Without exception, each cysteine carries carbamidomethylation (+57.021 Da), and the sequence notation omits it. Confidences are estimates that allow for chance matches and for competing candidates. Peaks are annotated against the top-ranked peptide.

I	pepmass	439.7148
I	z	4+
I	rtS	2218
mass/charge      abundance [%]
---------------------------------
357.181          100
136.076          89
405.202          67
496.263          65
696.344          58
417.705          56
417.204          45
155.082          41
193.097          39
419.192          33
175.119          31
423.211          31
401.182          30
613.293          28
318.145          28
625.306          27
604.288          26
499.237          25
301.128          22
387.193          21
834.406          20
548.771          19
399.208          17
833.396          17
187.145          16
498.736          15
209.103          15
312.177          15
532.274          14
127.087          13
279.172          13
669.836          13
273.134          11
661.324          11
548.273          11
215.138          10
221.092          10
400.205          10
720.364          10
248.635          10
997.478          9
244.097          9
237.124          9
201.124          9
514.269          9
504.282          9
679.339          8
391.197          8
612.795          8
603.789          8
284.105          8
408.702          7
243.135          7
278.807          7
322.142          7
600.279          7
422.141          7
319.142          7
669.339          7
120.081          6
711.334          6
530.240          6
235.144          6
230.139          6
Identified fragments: 136.076 is imm. Y, 496.263 is y4, 696.344 is y6, 417.204 is y7++, 155.082 is b2, 193.097 is int GY-CO, 419.192 is b4, 175.119 is y1, 401.182 is b4-H2O, 318.145 is b3, 625.306 is y5, 301.128 is int YH, 399.208 is y3, 833.396 is y7, 187.145 is int TL-CO, 498.736 is y8++, 209.103 is y5+++, 312.177 is y2, 532.274 is b5, 127.087 is a2, 273.134 is int YH-CO, 661.324 is b6, 548.273 is y9++, 215.138 is int TL, 221.092 is int GY, 248.635 is y4++, 514.269 is b5-H2O, 504.282 is a5, 391.197 is a4, 612.795 is y10++, 603.789 is y10-H2O++, 243.135 is int LE, 322.142 is int GYT, 669.339 is y11++
Proposed sequence: PGYTLEVYHAEPSHR (confidence 99%)
PTMs: none | Theoretical neutral mass: 1754.8376 Da | Error: -4.3 ppm | Cleavages seen: 13 of 14 | Protein match: DNA, SC005 (AO090005000254, Q2USX2) | Measured neutral mass: 1754.830 Da | Residues the ladder does not order: P1-G2

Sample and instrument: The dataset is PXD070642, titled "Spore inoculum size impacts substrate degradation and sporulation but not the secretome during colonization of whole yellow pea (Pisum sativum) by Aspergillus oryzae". Species in the dataset: Lathyrus oleraceus and Aspergillus oryzae RIB40. The sample: material: aqueous extract of colonized pea; time: 7 days; medium: whole yellow pea (solid-state fermentation). Proteins were proteolysed with trypsin. MS instrument: Orbitrap Exploris 480.